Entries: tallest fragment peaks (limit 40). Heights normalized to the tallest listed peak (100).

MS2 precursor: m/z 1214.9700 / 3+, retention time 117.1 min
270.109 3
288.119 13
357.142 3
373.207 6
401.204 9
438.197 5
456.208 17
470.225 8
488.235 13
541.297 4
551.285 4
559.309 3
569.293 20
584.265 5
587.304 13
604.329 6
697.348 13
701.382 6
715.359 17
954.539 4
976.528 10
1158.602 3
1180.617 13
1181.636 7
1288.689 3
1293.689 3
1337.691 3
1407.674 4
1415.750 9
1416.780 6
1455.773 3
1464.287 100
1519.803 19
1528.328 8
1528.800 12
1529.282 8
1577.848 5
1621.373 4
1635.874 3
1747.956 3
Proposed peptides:
- ATDLSVQPPSADLEVQAGQVDVKLPEGPVPEGASLK picked at isotope +1 | highly likely
Matched intensity: 78%; Bonds covered: 12 of 35; Organism: Homo sapiens; Precursor neutral mass: 3641.888 Da (M+1 peak)
Matched peaks: 270.109 b3-H2O; 288.119 b3; 373.207 a4; 401.204 b4; 470.225 b5-H2O; 488.235 b5; 551.285 internal PVPEGA; 559.309 a6; 569.293 b6-H2O; 587.304 b6; 604.329 y6; 697.348 b7-H2O; 701.382 y7; 715.359 b7; 954.539 y10; 1180.617 y12; 1293.689 y13; 1407.674 b14-NH3; 1415.750 y28++; 1455.773 y29-NH3++; 1464.287 y29++; 1519.803 b30++; 1528.328 y30++; 1577.848 y31++; 1621.373 y32++; 1635.874 y16

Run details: The analysed material came from Homo sapiens. Conditions of this sample: material: glioblastoma cell line cells. Peptides were fragmented with HCD.